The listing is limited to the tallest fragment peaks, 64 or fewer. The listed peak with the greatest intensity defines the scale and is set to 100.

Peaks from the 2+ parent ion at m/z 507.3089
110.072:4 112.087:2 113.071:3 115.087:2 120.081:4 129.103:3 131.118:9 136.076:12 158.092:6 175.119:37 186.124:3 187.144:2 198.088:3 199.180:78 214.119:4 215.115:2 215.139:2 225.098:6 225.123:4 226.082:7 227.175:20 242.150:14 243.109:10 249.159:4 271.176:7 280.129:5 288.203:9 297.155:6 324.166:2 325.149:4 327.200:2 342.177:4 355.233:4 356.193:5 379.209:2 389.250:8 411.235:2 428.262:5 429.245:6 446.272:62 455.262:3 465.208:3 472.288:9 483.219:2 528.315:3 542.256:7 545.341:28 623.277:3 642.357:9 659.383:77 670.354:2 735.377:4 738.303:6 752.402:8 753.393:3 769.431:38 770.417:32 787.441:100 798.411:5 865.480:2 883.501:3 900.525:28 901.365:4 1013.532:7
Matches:
1. ILQNVGTIR - 99%
Monoisotopic mass: 1012.6029 Da | Mass error: +0.3 ppm | Bond coverage: 8 of 8 | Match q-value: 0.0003
Fragment ions:
mz,ion
787.441,y7
199.180,a2
659.383,y6
446.272,y4
769.431,y7-H2O
175.119,y1
770.417,y7-NH3
545.341,y5
900.525,y8
227.175,b2
242.150,internal LQ
243.109,internal QN
642.357,y6-NH3
288.203,y2
389.250,y3
271.176,y2-NH3
429.245,y4-NH3
158.092,y1-NH3
356.193,internal LQN
428.262,y4-H2O
355.233,b3
342.177,internal QNV
214.119,internal NV
186.124,internal NV-CO
455.262,internal LQNV
883.501,y8-NH3
528.315,y5-NH3
187.144,internal TI-CO
215.139,internal TI
215.115,internal QN-CO
112.087,immonium R-NH3

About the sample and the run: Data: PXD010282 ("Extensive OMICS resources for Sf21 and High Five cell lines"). The study covers Spodoptera frugiperda and Trichoplusia ni. Protease for the digest: trypsin. Fragment m/z values are singly charged equivalents where a charge could be assigned, and as recorded otherwise.